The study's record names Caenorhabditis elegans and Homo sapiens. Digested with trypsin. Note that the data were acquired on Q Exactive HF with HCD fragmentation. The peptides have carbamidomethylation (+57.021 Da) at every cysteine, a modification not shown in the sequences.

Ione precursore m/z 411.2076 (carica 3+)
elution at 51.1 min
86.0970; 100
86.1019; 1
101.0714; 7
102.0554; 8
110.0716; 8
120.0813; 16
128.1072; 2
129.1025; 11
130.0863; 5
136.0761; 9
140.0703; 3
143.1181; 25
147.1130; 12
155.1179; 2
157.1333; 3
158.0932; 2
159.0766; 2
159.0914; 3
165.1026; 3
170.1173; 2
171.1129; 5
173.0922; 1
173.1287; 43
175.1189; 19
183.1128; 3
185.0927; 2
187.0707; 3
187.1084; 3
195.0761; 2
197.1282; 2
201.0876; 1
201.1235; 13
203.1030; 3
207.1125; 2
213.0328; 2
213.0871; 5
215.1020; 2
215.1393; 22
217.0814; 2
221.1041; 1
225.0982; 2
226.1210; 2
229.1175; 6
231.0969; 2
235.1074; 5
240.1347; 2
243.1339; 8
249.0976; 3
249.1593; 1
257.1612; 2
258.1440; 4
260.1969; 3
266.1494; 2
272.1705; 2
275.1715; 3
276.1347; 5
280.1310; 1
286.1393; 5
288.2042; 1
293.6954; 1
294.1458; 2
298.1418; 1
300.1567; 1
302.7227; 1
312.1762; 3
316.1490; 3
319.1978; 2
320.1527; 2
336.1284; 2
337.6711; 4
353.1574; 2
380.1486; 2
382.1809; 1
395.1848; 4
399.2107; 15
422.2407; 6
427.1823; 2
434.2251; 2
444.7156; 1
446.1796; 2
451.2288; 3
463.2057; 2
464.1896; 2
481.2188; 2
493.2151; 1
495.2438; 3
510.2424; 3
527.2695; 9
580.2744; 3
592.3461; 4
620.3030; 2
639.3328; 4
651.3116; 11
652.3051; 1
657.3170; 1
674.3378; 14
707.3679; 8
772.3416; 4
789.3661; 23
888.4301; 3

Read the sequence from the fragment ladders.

Neutral mass 1230.601 Da (precursor m/z 411.2076, 3+).

In the y series, reading runs from the C-terminus and begins at water plus a proton (19.018):
y1 175.1189: +156.1011 = R
y2 312.1762: +137.0573 = H
y3 399.2107: +87.0345 = S
y4 527.2695: +128.0588 = Q
y5 674.3378: +147.0683 = F
y6 789.3661: +115.0283 = D
y7 888.4301: +99.0640 = V
Remainder from the last y ion to MH+: 343.18 = residues left unassigned

Combined: (343.18 Da)VDFQSHR. These steps give only the mass of each gap.

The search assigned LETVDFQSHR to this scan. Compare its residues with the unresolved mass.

343.18 Da is LET, whose residues add up to 343.174.
The whole peptide comes to 1230.599 Da, against 1230.601 measured.

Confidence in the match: 99%
Fragment ions: 175.1189 is y1+ | 312.1762 is y2+ | 399.2107 is y3+ | 527.2695 is y4+ | 674.3378 is y5+ | 337.6711 is y5++ | 789.3661 is y6+ | 395.1848 is y6++ | 888.4301 is y7+ | 444.7156 is y7++ | 495.2438 is y8++ | 243.1339 is b2+ | 158.0932 is y1-NH3+ | 382.1809 is y3-NH3+ | 510.2424 is y4-NH3+ | 657.3170 is y5-NH3+ | 772.3416 is y6-NH3+ | 215.1393 is a2+ | 173.1287 is internal TV-CO | 183.1128 is internal TV-H2O | 187.1084 is internal VD-CO | 201.1235 is internal TV | 203.1030 is internal ET-CO | 213.0871 is internal ET-H2O | 215.1020 is internal VD | 225.0982 is internal SH | 231.0969 is internal ET | 276.1347 is internal FQ | 298.1418 is internal TVD-H2O | 316.1490 is internal TVD | 353.1574 is internal QSH | 86.0970 is Imm-L/I | 101.0714 is Imm-Q | 102.0554 is Imm-E | 110.0716 is Imm-H | 120.0813 is Imm-F